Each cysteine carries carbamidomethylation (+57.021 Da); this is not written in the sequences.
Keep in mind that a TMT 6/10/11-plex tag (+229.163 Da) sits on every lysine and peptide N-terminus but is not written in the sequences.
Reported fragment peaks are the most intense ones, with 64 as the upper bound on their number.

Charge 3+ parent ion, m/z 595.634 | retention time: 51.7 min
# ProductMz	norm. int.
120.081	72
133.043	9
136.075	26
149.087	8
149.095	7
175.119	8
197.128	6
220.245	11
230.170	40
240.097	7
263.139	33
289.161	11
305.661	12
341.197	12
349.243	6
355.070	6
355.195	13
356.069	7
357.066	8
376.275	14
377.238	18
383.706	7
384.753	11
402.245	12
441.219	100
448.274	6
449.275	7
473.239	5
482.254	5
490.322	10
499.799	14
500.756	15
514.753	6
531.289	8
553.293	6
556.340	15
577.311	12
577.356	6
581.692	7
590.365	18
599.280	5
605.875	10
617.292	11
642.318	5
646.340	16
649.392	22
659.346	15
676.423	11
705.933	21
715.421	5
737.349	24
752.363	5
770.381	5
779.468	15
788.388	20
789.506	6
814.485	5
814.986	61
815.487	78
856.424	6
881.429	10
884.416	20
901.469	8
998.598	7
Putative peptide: AFECFLEQELNR (prob. 95%)
PTMs: only the fixed ones | Molecular formula: C76[13C]4H122N19[15N]O24S | Theoretical neutral mass: 1783.8766 Da | Matched intensity: 28% | Bond coverage: 10 of 11 | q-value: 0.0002 | Taxon: Oceanidesulfovibrio marinus
Fragment assignments: 175.119 y1 | 289.161 y2 | 402.245 y3 | 531.289 y4 | 659.346 y5 | 788.388 y6 | 901.469 y7 | 448.274 b2 | 577.311 b3 | 737.349 b4 | 884.416 b5 | 642.318 y5-NH3 | 770.381 y6-H2O | 856.424 a5 | 120.081 immonium F | 133.043 immonium C(cam) | 230.170 intact tag

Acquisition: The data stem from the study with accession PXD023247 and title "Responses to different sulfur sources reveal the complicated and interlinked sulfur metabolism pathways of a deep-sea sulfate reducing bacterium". Sample: Oceanidesulfovibrio marinus. Sample details: run type: fraction series; strain: CS1; material: cells. Proteolysis: trypsin. Mass spectrometer Q Exactive Plus, fragmentation HCD.